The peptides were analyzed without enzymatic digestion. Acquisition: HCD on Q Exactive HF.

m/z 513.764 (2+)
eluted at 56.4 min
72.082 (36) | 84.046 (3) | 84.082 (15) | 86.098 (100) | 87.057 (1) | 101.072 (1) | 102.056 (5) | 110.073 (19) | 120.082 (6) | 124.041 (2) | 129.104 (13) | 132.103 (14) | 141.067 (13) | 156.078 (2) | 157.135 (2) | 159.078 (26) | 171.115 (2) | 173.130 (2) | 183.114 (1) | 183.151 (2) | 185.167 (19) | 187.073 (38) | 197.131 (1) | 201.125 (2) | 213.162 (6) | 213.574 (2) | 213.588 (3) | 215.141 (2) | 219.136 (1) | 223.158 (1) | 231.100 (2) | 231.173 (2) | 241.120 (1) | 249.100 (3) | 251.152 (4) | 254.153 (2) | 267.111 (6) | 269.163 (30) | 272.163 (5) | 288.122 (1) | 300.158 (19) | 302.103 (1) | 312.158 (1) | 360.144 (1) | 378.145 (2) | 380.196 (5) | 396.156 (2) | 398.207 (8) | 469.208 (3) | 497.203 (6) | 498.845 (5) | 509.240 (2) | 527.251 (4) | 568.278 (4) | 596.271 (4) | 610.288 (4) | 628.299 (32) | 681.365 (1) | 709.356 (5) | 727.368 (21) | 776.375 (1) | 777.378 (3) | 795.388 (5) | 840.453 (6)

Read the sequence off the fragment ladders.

The 2+ precursor at m/z 513.764 corresponds to a neutral mass of 1025.513 Da.

Here is the y series, read from the C-terminus and starting from water plus a proton (19.018):
y1 132.103: +113.085 = L/I
y2 269.163: +137.060 = H
y3 398.207: +129.044 = E
y4 527.251: +129.044 = E
y5 628.299: +101.048 = T
y6 727.368: +99.069 = V
y7 840.453: +113.085 = L/I
Mass difference, last y ion to MH+: 186.07 = possibly W, or A + D, or E + G

We read the b series from the N-terminus, starting from a proton (1.007):
b 187.073: +186.066 = possibly W, or A + D, or E + G
b 300.158: +113.085 = L/I

Sequence with mass gaps: (186.066 Da)LVTEEHL. Any L could be I.

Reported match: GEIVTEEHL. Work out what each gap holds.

186.066 = GE (calculated 186.064)
Total: 1025.503 Da calculated, 1025.513 Da from the precursor.

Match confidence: almost certain, 99%
Ion assignments: y(1) = 132.10, y(2) = 269.16, y(3) = 398.21, y(4) = 527.25, y(5) = 628.30, y(6) = 727.37, y(7) = 840.45, b(2) = 187.07, b(3) = 300.16, y(2)-H2O = 251.15, y(3)-H2O = 380.20, y(4)-H2O = 509.24, y(5)-H2O = 610.29, y(6)-H2O = 709.36, a(2) = 159.08, a(3) = 272.16, internal VT-CO = 173.13, internal VT-H2O = 183.11, internal IV-CO = 185.17, internal VT = 201.13, internal IV = 213.16, internal TE = 231.10, internal EH-H2O = 249.10, internal EH = 267.11, internal TEE = 360.14, internal EEH-H2O = 378.15, internal EEH = 396.16, internal TEEH = 497.20, imm V = 72.08, imm E-H2O = 84.05, imm L/I = 86.10, imm E = 102.06, imm H = 110.07